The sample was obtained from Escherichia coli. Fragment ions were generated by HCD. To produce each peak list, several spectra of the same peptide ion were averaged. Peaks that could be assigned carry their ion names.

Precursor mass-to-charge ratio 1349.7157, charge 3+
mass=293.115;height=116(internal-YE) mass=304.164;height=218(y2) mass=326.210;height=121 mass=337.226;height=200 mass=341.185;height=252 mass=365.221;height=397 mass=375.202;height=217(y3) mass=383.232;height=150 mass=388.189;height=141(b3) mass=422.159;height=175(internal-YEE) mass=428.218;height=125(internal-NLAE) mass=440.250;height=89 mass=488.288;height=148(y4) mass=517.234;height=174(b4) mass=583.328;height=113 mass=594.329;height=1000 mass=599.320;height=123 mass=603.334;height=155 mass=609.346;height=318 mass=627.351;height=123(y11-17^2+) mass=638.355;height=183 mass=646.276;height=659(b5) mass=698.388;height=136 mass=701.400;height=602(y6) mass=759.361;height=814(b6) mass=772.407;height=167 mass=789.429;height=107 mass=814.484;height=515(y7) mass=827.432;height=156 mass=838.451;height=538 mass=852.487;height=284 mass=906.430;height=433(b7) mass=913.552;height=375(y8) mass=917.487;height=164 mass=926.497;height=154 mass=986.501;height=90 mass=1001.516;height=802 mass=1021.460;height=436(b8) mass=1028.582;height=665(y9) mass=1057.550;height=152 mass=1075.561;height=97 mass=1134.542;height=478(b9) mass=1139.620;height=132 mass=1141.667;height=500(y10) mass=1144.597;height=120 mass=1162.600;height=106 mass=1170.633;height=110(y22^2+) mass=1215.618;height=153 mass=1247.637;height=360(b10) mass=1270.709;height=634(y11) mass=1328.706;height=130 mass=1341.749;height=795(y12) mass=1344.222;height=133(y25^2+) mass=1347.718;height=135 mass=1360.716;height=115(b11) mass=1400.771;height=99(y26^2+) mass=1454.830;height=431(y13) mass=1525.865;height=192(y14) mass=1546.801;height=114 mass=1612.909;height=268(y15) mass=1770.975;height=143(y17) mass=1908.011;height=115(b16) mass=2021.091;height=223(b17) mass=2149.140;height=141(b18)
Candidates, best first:
1. Q(pyro)LYEELFDLLLPHLEALQQSASALAELDVLVNLAER [secure]
Elemental formula: C184H292N44O58; Calculated mass: 4046.1252 Da; Explained intensity: 61%; Backbone bonds with an ion: 27 of 35; Protein: DNA mismatch repair protein MutS (mutS, P23909); Protein positions: 526-561; Taxon: Escherichia coli